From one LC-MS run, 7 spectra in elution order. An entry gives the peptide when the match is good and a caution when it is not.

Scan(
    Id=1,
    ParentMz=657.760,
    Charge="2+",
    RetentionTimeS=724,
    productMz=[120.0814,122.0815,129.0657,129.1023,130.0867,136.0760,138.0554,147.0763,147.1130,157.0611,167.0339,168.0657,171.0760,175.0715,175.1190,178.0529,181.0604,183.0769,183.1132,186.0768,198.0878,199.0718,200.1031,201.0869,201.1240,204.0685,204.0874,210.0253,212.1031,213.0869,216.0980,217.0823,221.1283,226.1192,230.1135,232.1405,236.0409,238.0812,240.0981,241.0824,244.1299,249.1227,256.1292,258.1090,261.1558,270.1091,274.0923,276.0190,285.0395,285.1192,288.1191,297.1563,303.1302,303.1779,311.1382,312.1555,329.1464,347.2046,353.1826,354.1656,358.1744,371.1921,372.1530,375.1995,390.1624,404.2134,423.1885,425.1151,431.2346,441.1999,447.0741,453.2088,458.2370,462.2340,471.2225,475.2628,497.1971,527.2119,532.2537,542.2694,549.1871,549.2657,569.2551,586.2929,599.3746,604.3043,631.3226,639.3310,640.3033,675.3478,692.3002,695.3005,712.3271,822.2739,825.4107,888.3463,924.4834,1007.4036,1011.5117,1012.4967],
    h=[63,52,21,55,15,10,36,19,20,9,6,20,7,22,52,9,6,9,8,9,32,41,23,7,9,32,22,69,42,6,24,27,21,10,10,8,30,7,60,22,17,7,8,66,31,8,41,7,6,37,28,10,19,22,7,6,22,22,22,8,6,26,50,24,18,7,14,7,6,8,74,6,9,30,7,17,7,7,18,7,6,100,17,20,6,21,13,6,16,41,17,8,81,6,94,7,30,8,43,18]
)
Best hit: unknown
A peptide near this m/z would explain some peaks: SSQSVLYSSNNK (2+, m/z 657.32): y1+ = 147.1130, b2+ = 175.0715, y2+ = 261.1558, b3+ = 303.1302, y3+ = 375.1995, b4+ = 390.1624, y4+ = 462.2340, y5+ = 549.2657, y6+ = 712.3271, y7+ = 825.4107, y8+ = 924.4834, y9+ = 1011.5117

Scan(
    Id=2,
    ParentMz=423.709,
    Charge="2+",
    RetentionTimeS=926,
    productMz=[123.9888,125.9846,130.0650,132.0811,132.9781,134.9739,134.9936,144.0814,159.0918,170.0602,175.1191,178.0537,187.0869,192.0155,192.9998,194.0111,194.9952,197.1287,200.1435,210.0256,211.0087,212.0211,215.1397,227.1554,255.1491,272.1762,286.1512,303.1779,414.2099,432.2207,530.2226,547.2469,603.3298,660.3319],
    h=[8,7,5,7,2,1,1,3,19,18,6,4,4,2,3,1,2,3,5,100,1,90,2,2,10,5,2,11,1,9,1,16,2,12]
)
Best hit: WVEADAR
Posterior probability: 55%
Next best: another sequence or form (45%)
Marked peaks: imm(W) = 159.0918, y6+ = 660.3319, y4+ = 432.2207, y1+ = 175.1191, b2+ = 286.1512, y4-H2O+ = 414.2099

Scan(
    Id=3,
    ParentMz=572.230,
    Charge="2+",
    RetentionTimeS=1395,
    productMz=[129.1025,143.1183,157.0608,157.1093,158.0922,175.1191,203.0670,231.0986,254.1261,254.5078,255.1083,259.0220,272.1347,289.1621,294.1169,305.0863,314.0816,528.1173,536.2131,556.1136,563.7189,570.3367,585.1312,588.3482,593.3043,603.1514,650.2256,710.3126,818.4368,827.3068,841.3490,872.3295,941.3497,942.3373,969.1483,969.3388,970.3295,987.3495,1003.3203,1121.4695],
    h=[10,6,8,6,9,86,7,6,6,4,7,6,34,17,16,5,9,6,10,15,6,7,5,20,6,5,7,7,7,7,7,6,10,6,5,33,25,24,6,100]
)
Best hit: no peptide assigned

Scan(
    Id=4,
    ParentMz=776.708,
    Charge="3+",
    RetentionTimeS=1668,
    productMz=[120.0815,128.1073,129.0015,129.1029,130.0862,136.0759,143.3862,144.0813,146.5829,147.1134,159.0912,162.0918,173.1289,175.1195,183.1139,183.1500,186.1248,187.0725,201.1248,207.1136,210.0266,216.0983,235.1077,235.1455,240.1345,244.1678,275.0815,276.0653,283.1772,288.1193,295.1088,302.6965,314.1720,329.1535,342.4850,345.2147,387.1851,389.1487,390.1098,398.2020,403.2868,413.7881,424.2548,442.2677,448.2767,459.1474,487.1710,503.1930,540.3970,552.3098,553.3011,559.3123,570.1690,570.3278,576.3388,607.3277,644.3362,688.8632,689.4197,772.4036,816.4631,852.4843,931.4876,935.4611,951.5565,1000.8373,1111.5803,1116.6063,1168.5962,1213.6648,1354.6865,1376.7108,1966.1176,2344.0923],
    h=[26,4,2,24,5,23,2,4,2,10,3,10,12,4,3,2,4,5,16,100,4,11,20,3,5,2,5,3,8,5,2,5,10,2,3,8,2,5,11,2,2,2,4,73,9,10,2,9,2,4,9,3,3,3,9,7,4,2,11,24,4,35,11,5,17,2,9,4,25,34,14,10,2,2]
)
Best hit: unidentified

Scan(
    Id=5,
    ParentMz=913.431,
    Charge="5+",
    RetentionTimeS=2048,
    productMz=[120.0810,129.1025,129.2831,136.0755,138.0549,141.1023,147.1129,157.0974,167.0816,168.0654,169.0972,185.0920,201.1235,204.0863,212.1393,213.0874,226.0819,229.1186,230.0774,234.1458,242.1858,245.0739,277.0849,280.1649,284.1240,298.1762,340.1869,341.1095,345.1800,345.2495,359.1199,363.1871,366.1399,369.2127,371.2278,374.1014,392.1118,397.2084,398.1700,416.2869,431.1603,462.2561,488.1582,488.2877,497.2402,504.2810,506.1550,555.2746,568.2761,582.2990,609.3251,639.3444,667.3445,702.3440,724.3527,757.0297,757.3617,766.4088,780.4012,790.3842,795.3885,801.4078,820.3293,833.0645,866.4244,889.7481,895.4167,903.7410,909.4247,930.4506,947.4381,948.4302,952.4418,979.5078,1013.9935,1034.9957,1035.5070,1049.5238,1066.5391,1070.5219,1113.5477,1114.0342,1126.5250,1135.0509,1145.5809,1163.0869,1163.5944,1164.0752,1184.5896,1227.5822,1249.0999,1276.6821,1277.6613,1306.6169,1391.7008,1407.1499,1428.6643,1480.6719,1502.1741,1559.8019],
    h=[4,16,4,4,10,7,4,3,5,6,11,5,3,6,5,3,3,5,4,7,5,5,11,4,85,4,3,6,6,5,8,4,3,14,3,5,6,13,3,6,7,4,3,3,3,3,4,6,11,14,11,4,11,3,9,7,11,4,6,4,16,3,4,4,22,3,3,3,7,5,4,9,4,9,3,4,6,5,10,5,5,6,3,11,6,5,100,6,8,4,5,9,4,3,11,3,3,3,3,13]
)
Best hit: no peptide assigned

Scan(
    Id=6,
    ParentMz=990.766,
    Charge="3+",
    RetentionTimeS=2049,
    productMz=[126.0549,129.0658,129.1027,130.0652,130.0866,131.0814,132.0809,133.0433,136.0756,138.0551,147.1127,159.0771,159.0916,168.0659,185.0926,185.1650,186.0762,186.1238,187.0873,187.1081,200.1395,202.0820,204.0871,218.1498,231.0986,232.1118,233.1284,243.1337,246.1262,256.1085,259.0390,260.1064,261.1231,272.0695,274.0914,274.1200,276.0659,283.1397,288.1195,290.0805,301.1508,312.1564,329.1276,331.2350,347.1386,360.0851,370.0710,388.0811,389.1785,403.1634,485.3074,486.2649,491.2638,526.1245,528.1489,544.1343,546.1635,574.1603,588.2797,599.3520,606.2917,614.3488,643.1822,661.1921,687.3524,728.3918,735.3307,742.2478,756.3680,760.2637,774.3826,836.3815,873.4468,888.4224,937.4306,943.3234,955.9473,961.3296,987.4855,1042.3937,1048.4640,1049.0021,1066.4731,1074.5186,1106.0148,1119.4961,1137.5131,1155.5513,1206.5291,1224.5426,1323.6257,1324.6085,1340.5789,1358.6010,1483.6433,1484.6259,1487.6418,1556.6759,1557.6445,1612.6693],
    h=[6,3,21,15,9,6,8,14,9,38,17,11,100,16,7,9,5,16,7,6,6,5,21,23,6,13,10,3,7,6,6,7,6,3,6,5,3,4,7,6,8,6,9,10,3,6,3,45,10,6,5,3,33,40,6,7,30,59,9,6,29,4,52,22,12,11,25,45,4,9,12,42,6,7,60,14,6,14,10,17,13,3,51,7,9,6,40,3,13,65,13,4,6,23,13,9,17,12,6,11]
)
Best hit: unassigned

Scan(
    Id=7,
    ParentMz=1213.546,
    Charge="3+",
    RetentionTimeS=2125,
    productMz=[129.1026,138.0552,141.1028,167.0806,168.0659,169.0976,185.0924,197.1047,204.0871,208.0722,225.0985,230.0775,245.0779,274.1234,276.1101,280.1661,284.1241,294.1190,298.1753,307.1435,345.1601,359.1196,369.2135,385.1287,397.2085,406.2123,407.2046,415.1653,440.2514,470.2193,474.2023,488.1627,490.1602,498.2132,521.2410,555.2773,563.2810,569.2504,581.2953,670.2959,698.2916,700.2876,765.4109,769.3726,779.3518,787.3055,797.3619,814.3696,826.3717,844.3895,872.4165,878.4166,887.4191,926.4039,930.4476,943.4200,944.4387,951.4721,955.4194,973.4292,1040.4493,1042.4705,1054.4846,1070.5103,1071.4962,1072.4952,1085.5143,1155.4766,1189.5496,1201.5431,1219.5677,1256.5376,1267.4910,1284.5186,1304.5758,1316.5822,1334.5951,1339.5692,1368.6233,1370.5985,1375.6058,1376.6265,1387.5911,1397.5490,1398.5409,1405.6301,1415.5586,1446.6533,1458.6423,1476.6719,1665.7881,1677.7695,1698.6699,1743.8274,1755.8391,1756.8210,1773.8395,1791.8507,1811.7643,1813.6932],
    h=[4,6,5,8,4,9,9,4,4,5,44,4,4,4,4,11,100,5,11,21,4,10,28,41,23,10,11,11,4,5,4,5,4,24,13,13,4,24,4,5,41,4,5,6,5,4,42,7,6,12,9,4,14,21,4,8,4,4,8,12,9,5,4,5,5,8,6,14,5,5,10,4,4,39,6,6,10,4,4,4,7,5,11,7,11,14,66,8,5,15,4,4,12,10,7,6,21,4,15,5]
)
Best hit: no confident match

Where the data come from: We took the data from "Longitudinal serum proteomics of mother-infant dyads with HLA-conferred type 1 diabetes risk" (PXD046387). The sample was taken from Homo sapiens. The sample: material: serum; clinical group: HLA-conferred type 1 diabetes risk. enzyme=trypsin. Acquisition: HCD on Q Exactive HF.